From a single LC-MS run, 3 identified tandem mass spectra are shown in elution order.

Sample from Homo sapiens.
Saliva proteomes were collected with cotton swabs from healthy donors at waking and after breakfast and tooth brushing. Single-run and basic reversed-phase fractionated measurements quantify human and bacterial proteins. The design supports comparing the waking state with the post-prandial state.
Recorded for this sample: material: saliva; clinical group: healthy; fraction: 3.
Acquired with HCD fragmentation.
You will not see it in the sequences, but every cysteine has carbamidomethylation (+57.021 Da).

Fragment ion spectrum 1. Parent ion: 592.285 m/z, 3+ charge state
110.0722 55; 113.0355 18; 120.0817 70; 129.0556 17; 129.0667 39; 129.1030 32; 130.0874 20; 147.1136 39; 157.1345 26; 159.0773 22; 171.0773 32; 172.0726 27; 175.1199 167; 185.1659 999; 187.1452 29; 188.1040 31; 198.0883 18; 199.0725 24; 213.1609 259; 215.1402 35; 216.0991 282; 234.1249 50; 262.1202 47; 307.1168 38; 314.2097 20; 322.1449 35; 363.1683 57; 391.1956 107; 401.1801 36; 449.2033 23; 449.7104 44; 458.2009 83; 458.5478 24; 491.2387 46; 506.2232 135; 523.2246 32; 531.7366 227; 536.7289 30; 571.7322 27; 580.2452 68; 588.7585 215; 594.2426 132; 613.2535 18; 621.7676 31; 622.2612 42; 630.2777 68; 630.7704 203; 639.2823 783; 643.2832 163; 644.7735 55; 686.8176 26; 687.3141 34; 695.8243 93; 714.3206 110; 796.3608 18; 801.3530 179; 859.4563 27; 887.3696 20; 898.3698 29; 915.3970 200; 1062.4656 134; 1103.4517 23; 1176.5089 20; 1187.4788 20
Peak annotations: 110.0722: H immonium, 120.0817: F immonium, 159.0773: int. SA, 175.1199: y1, 185.1659: int. VI-28, 187.1452: int. IT-28, 188.1040: int. TN-28, 198.0883: int. TN-18, 213.1609: int. VI, 215.1402: int. IT, 216.0991: int. TN, 234.1249: int. NF-28, 262.1202: int. NF, 314.2097: int. VIT, 322.1449: y5^2, 363.1683: int. TNF, 391.1956: y3, 401.1801: y7^2, 458.2009: y8^2, 506.2232: y4, 523.2246: y9-17^2, 531.7366: y9^2, 580.2452: y10-17^2, 588.7585: y10^2, 630.2777: y11-18^2, 630.7704: y11-17^2, 639.2823: y11^2, 643.2832: y5, 686.8176: y12-18^2, 687.3141: y12-17^2, 695.8243: y12^2, 714.3206: y6, 801.3530: y7, 898.3698: y8-17, 915.3970: y8, 1062.4656: y9, 1176.5089: y10
Best candidate: (ac)-SRVITNFNSAHDTDR
Confidence: fairly high, 90%
Formula: C73H115N25O27
Matched intensity: 85%
Protein: Protein-glutamine gamma-glutamyltransferase E (TGM3, Q08188)
Protein positions: 291-305
Neutral mass: 1773.833 Da

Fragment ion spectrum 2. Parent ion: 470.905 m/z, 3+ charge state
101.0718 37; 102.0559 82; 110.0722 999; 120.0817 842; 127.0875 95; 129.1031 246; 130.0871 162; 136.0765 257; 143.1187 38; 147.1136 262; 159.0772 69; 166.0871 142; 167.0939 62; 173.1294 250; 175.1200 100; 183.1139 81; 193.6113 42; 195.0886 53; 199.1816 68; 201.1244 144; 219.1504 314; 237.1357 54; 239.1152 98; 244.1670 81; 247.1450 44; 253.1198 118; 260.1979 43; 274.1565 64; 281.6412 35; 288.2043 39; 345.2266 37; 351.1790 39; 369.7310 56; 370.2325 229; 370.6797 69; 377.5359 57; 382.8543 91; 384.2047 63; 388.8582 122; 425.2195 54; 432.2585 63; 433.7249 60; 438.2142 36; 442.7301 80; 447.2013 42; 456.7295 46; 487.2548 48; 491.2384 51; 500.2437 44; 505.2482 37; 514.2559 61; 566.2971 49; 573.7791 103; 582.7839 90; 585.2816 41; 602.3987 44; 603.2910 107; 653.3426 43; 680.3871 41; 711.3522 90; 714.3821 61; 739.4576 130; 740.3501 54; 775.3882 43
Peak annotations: 110.0722: H immonium, 120.0817: F immonium, 166.0871: y1, 167.0939: int. HG-28, 195.0886: int. HG, 219.1504: a2, 237.1357: int. VH, 239.1152: int. HT, 247.1450: b2, 253.1198: y2, 351.1790: int. HGVG, 370.6797: y7^2, 384.2047: b3, 388.8582: y11^3, 425.2195: int. VHTS, 447.2013: y4, 505.2482: y10-18^2, 514.2559: y10^2, 573.7791: y11-18^2, 582.7839: y11^2, 585.2816: y6-18, 603.2910: y6, 653.3426: b6-18, 740.3501: y7
Best candidate: FVHTSVHGVGHSF
Confidence: high, 99%
Formula: C65H91N19O17
Matched intensity: 51%
Protein: Phosphopentomutase (PGM2, Q96G03)
Protein positions: 250-262
Neutral mass: 1409.693 Da

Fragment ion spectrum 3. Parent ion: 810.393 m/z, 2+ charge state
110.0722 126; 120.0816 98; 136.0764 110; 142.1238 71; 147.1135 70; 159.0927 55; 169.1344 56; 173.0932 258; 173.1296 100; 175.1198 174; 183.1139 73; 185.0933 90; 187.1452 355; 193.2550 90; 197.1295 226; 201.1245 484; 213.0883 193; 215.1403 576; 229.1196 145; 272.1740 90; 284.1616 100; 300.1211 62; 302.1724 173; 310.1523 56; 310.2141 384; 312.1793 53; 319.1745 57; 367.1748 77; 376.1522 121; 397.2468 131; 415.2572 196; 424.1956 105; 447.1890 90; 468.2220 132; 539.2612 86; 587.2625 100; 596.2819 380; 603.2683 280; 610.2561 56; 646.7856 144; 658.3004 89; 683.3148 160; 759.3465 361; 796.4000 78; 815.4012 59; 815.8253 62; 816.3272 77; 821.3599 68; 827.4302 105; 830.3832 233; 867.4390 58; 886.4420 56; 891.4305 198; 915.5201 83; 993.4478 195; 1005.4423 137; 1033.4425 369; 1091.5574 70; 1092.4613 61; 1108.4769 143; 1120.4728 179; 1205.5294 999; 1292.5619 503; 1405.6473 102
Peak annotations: 110.0722: H immonium, 136.0764: Y immonium, 173.0932: y2, 173.1296: int. IS-28, 183.1139: int. IS-18, 185.0933: int. SP, 187.1452: a2, 197.1295: b2-18, 201.1245: int. IS, 213.0883: int. PD, 215.1403: b2, 284.1616: int. TIS-18, 300.1211: int. SPD, 302.1724: int. TIS, 310.1523: y3, 310.2141: b3-18, 367.1748: y4, 376.1522: int. PDY, 397.2468: b4-18, 415.2572: b4, 447.1890: int. PDYA, 468.2220: y5, 539.2612: y6, 596.2819: y7, 603.2683: y12^2, 610.2561: int. PDYAY, 646.7856: y13^2, 759.3465: y8, 830.3832: y9, 993.4478: y10, 1108.4769: y11, 1205.5294: y12, 1292.5619: y13, 1405.6473: y14
Best candidate: LTISPDYAYGATGHPG
Confidence: high, 99%
Formula: C73H106N18O24
Matched intensity: 71%
Neutral mass: 1618.771 Da